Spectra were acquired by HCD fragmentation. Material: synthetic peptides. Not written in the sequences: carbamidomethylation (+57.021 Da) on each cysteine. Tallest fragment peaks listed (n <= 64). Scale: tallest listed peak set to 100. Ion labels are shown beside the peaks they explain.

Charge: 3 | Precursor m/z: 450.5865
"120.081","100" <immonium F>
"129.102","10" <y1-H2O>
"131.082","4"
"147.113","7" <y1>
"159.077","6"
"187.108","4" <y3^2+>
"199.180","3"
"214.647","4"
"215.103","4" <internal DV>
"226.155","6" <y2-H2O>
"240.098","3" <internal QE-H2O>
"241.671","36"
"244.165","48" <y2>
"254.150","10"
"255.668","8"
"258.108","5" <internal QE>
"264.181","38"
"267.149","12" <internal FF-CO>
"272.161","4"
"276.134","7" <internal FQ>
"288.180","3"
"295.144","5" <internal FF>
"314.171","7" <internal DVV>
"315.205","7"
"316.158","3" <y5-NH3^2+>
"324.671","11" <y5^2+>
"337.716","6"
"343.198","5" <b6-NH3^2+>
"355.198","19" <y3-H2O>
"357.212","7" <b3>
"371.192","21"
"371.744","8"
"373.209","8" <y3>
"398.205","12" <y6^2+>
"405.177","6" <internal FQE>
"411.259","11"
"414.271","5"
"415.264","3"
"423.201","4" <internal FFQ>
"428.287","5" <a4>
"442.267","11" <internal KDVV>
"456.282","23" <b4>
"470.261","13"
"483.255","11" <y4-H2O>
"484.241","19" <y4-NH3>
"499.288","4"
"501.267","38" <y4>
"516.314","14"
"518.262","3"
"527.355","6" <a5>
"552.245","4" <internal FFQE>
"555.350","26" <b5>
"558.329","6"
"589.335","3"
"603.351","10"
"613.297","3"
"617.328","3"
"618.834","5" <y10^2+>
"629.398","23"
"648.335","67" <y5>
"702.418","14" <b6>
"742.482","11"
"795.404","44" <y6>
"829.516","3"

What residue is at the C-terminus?
Lysine, symbol K.

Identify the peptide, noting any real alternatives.
IKDVVFFQEPK, 99%

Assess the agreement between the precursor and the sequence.
That is an error of -1.0 ppm, since the calculated m/z is 450.5870.